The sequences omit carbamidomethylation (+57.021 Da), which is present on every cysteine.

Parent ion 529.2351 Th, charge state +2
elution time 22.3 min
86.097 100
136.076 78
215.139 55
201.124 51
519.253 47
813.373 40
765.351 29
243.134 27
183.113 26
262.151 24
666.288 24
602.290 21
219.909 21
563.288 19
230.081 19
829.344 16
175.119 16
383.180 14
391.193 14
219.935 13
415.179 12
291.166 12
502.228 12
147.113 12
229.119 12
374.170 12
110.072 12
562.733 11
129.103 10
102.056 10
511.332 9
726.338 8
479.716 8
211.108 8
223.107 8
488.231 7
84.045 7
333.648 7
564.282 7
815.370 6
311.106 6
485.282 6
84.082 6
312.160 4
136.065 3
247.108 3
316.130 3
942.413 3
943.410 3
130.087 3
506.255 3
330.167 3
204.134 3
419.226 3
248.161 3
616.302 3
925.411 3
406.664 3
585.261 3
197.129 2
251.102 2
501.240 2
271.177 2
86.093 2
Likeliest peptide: EVYM(ox)QESR
Match confidence: 99%
Modified residues: oxidation on M4; Precursor mass error: +1.0 ppm; Matched intensity: 45%; Backbone bonds with an ion: 6 of 7; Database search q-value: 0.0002; From protein: Mitochondrial transcription factor A, isoform B (TFAM, Q86BR8); Position in protein: 229-236; Protein's organism: Drosophila melanogaster; Measured neutral mass: 1056.456 Da; Order not shown by the fragments: E1-V2
Peaks accounted for:
86.097 100 "?"
136.076 78 "imm. Y"
215.139 55 "?"
201.124 51 "a(2)"
519.253 47 "y(4)"
813.373 40 "?"
765.351 29 "y(6)-CH4SO"
243.134 27 "?"
183.113 26 "?"
262.151 24 "y(2)"
666.288 24 "y(5)"
602.290 21 "y(5)-CH4SO"
219.909 21 "?"
563.288 19 "?"
230.081 19 "?"
829.344 16 "y(6)"
175.119 16 "y(1)"
383.180 14 "y(6)-CH4SO^2+"
391.193 14 "y(3)"
219.935 13 "?"
415.179 12 "y(6)^2+"
291.166 12 "?"
502.228 12 "y(4)-NH3"
147.113 12 "?"
229.119 12 "b(2)"
374.170 12 "b(3)-H2O"
110.072 12 "?"
562.733 11 "?"
129.103 10 "?"
102.056 10 "a(1)"
511.332 9 "?"
726.338 8 "?"
479.716 8 "?"
211.108 8 "b(2)-H2O"
223.107 8 "?"
488.231 7 "?"
84.045 7 "imm. E-H2O"
333.648 7 "y(5)^2+"
564.282 7 "?"
815.370 6 "?"
311.106 6 "?"
485.282 6 "?"
84.082 6 "?"
312.160 4 "?"
136.065 3 "?"
247.108 3 "?"
316.130 3 "?"
942.413 3 "?"
943.410 3 "?"
130.087 3 "?"
506.255 3 "?"
330.167 3 "?"
204.134 3 "?"
419.226 3 "?"
248.161 3 "?"
616.302 3 "?"
925.411 3 "?"
406.664 3 "y(6)-NH3^2+"
585.261 3 "?"
197.129 2 "?"
251.102 2 "?"
501.240 2 "y(4)-H2O"
271.177 2 "?"
86.093 2 "?"
Another precursor seems to contribute: IESYGSQSGK/2 at m/z 528.25, with y(1) 147.113, y(2) 204.134, b(2) 243.134, y(3) 291.166, b(3) 330.167, y(4) 419.226, y(5) 506.255, y(7) 726.338, y(8) 813.373, y(9) 942.413

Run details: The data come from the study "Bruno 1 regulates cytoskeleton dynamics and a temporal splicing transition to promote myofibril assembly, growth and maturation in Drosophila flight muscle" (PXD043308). The sample was taken from Drosophila melanogaster. Sample conditions: material: flight muscle. The digest was prepared with trypsin. Spectra from Q Exactive HF, fragmentation method HCD.